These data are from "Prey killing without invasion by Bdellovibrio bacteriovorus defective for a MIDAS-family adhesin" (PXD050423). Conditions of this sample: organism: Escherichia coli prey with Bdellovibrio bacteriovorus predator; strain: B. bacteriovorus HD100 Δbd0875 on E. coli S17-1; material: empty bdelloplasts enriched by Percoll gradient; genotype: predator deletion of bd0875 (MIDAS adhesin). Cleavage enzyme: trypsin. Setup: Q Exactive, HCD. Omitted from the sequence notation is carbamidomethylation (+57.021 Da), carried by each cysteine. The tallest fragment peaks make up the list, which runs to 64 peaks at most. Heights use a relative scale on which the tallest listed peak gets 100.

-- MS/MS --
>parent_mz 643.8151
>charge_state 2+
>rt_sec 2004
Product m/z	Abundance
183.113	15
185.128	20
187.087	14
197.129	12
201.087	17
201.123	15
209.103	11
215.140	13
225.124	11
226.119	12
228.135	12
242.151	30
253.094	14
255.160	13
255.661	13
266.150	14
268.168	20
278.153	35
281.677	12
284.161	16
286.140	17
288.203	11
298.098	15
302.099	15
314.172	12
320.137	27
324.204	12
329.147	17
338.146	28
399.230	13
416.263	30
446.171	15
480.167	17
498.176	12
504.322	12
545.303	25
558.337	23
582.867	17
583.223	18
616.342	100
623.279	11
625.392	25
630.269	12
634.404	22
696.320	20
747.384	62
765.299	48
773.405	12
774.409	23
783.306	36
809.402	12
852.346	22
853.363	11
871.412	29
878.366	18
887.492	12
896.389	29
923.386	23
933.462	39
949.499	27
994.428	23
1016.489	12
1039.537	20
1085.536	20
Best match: EAHCLGDLLMK (confidence 0.99)
Modifications: only the fixed ones
Molecular formula: C54H91N15O17S2
Calculated mass: 1285.6159 Da
Intensity explained: 22%
Cleavages seen: 6 of 10
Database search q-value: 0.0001
Identified fragments: b2 201.087; y2 278.153; int. LGD 286.140; b3-H2O 320.137; b3 338.146; int. CLGD 446.171; b4-H2O 480.167; b4 498.176; y4 504.322; b7-H2O 765.299; b7 783.306; b8 896.389
Likely interfering peptide: LQEDHDNAAWMAEQLR (3+, m/z 642.97): b2 242.151; y2 288.203; y3 416.263; y4 545.303; y5 616.342; b5 623.279; y6 747.384; b7 852.346; b8 923.386; y7 933.462; b9 994.428